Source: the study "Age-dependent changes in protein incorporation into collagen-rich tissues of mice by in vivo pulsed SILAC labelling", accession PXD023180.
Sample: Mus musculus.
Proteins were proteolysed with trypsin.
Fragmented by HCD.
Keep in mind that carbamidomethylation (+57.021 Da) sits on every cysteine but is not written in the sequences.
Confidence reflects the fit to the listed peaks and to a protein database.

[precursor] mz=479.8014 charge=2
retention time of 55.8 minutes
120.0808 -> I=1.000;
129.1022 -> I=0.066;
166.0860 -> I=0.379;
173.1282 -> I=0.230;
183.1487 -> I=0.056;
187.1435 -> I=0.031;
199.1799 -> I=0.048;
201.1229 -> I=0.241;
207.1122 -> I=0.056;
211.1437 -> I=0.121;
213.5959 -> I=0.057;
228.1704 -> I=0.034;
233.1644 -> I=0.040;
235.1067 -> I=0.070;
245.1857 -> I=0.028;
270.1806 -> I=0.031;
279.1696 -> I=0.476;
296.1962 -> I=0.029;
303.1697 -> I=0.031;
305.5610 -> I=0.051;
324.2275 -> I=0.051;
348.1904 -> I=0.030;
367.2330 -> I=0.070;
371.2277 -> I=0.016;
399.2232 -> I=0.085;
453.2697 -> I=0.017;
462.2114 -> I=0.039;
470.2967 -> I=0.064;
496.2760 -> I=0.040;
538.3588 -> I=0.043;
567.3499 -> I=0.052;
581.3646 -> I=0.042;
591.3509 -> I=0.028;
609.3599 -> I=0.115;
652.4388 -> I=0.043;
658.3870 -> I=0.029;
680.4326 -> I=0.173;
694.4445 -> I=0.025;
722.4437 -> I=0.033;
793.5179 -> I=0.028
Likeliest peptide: VKELPLIF
Certainty: 98%
Molecular formula: C48H79N9O11; Precursor error: -1.7 ppm; Explained intensity: 60%; Cleavages seen: 5 of 7; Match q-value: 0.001; Protein's organism: Mus musculus; Order not shown by the fragments: V1-K2, E3-L4
Interpreted peaks: 120.0808 -> Imm-F; 279.1696 -> y2; 166.0860 -> y1; 680.4326 -> b6; 211.1437 -> b2-NH3; 470.2967 -> b4; 567.3499 -> b5; 324.2275 -> internal LPL; 652.4388 -> a6; 228.1704 -> b2; 793.5179 -> b7; 453.2697 -> b4-NH3; 371.2277 -> internal KEL